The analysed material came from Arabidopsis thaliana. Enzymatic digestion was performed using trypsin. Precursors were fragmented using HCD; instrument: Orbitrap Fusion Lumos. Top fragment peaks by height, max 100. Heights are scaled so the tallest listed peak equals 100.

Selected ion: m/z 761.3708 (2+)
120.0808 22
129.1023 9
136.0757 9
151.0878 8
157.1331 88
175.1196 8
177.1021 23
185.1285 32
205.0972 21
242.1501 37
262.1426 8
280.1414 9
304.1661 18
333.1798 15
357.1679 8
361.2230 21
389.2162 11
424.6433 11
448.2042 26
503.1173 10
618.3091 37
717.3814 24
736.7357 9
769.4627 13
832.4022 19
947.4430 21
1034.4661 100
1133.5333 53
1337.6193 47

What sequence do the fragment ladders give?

A precursor at m/z 761.3708 with charge 2+ means a neutral mass of 1520.727 Da.

The y ladder begins at 19.018 (water plus a proton) and is read from the C-terminus:
y2 262.1426: +243.1248 = a gap (could be D + K, or R + S, in either order)
y3 333.1798: +71.0372 = A
y4 448.2042: +115.0244 = D
y6 618.3091: +170.1049 = a gap (could be A + V, or G + L/I, in either order)
y7 717.3814: +99.0723 = V
y8 832.4022: +115.0208 = D
y9 947.4430: +115.0408 = D
y10 1034.4661: +87.0231 = S
y11 1133.5333: +99.0672 = V
y13 1337.6193: +204.0860 = a gap (could be F + G, in either order)
Intact peptide (MH+) less the final y ion: 184.12 = a gap (could be A + L/I, in either order)

b ladder as read from the N-terminus, with a proton (1.007) as the base:
b2 185.1285: +184.1212 = a gap (could be A + L/I, in either order)
b3 242.1501: +57.0216 = G
b4 389.2162: +147.0661 = F

So far the sequence reads (184.1212 Da)GFVSDDV(170.1049 Da)DA(243.1248 Da), with masses in place of the unread parts.

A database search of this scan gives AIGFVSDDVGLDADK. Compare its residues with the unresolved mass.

- AI: calculated 184.121, observed 184.1212
- GL: calculated 170.106, observed 170.1049
- DK: calculated 243.122, observed 243.1248
The peptide's calculated mass is 1520.736 Da.

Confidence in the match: confident, 99%
Assigned peaks: 120.0808 (imm. F) | 129.1023 (y1-H2O) | 157.1331 (a2) | 177.1021 (int GF-CO) | 185.1285 (b2) | 205.0972 (int GF) | 242.1501 (b3) | 262.1426 (y2) | 304.1661 (int GFV) | 333.1798 (y3) | 361.2230 (a4) | 389.2162 (b4) | 448.2042 (y4) | 618.3091 (y6) | 717.3814 (y7) | 832.4022 (y8) | 947.4430 (y9) | 1034.4661 (y10) | 1133.5333 (y11) | 1337.6193 (y13)